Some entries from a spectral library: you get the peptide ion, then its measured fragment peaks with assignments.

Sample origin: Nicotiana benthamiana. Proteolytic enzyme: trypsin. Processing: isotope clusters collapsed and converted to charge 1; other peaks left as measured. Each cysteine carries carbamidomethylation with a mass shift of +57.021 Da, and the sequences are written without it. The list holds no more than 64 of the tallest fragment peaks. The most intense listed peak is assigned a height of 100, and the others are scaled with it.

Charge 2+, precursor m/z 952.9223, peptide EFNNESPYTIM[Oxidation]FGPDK
1184.564 <100> (y10)
1271.597 <57> (y11)
1120.567 <43> (y10-CH4SO)
1207.598 <27> (y11-CH4SO)
710.317 <23> (y6)
924.448 <17> (y8)
563.282 <16> (y5)
416.214 <16> (y4)
1904.963 <15>
616.236 <14> (b5-H2O)
249.123 <12> (a2)
1400.638 <11> (y12)
634.246 <10> (b5)
373.151 <10> (b3-H2O)
229.093 <10> (int NN)
823.402 <10> (y7)
646.319 <9> (y6-CH4SO)
231.113 <9>
358.136 <9> (int NNE)
1514.682 <8> (y13)
359.192 <8> (y3)
442.172 <8>
259.108 <8> (b2-H2O)
1087.512 <7> (y9)
686.240 <7>
470.167 <7>
617.222 <6> (b5-NH3)
277.118 <6> (b2)
704.253 <6> (b6-NH3)
487.193 <6> (b4-H2O)
860.450 <6> (y8-CH4SO)
1166.556 <6> (y10-H2O)
244.093 <5> (int NE)
1336.640 <5> (y12-CH4SO)
488.176 <5> (b4-NH3)
505.204 <5> (b4)
599.209 <5>
120.081 <4> (imm F)
669.216 <4>
341.109 <4>
391.161 <4> (b3)
703.267 <4> (b6-H2O)
147.113 <4> (y1)
460.182 <4>
1382.629 <4> (y12-H2O)
428.141 <3>
445.168 <3> (int NNES)
721.277 <3> (b6)
1023.511 <3> (y9-CH4SO)
1450.684 <3> (y13-CH4SO)
687.226 <3>
1253.584 <3> (y11-H2O)
759.403 <3> (y7-CH4SO)
129.102 <3> (y1-H2O)
1276.656 <3>
212.067 <3>
102.055 <3> (a1)
344.159 <3>
459.198 <3>
331.124 <3> (int NES)
1628.724 <3> (y14)
668.230 <3>
589.222 <3>
2196.081 <2>
Match probability: 99%

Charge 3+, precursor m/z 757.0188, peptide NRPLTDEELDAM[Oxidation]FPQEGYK
721.351 <100> (y6)
955.447 <88> (b8)
1183.558 <58> (b10)
868.419 <57> (y7)
826.404 <32> (b7)
2205.044 <31>
1254.594 <28> (b11)
1015.453 <24> (y8)
1201.517 <23> (y10)
1068.531 <21> (b9)
1086.490 <20> (y9)
697.362 <19> (b6)
271.151 <17> (b2)
1513.773 <17>
1401.630 <14> (b12)
1032.532 <14>
1258.627 <13>
102.055 <13> (imm E)
951.456 <12> (y8-CH4SO)
1137.522 <12> (y10-CH4SO)
367.198 <11> (y3)
120.081 <10> (imm F)
147.113 <9> (y1)
496.239 <9> (y4)
481.288 <8> (b4)
582.334 <8> (b5)
254.125 <8> (b2-NH3)
2187.037 <7>
1022.496 <7> (y9-CH4SO)
913.413 <6>
927.452 <6> (a8)
334.106 <6> (int DAM[Oxidation])
267.116 <5>
685.311 <5>
130.086 <5> (y1-NH3)
355.161 <5> (int PQE)
1548.702 <5> (b13)
226.118 <5> (int PQ)
219.080 <5> (int AM[Oxidation])
138.055 <5>
229.118 <4> (int LD)
129.102 <4> (y1-H2O)
1300.685 <4>
1314.603 <4> (y11)
1236.582 <4> (b11-H2O)
155.081 <4>
1040.538 <4> (a9)
624.300 <3> (y5)
412.182 <3> (int PQEG)
1337.629 <3> (b12-CH4SO)
798.405 <3> (a7)
245.077 <3> (int DE)
703.339 <3> (y6-H2O)
575.244 <3> (int PQEGY)
1050.517 <3> (b9-H2O)
310.176 <3> (y2)
1495.739 <3>
850.408 <3> (y7-H2O)
547.252 <3>
607.271 <3> (y5-NH3)
1456.712 <3>
938.432 <2>
300.155 <2> (int LDA)
136.075 <2> (imm Y)
Match probability: 99%

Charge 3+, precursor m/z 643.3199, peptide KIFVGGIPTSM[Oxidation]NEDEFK
1693.828 <100>
1213.502 <94> (y10)
715.450 <72> (b7)
1190.595 <51>
120.081 <48> (imm F)
1206.623 <44>
129.102 <38> (y1-H2O)
1629.830 <33>
1195.491 <33> (y10-H2O)
1015.403 <32> (y8)
602.366 <31> (b6)
1596.772 <29>
687.455 <28> (a7)
136.076 <23>
1392.687 <20>
781.335 <19> (y6)
1286.685 <19>
1149.501 <19> (y10-CH4SO)
1116.449 <18> (y9)
1126.434 <18>
147.113 <17> (y1)
187.071 <16>
1141.622 <16>
284.125 <16>
294.181 <15> (y2)
474.271 <14>
1299.682 <14>
171.113 <13>
951.401 <12> (y8-CH4SO)
1009.497 <12>
1539.758 <11>
199.108 <11>
573.281 <11>
488.214 <10>
159.076 <10>
483.269 <9>
155.081 <9>
928.370 <9> (y7)
1532.776 <9>
446.277 <9>
1342.618 <9>
701.392 <8>
1177.480 <8>
979.525 <8>
1205.621 <8>
630.356 <7>
538.250 <7> (y4)
1353.657 <7>
1093.541 <7>
102.055 <7> (imm E)
130.086 <7> (y1-NH3)
361.187 <6> (int FVGG)
2124.013 <6>
1052.452 <6> (y9-CH4SO)
110.071 <6>
201.123 <6>
822.426 <6>
341.146 <6>
921.466 <6>
1131.493 <6>
1955.929 <5>
1328.687 <5>
509.282 <5>
175.119 <5>
Match probability: 99%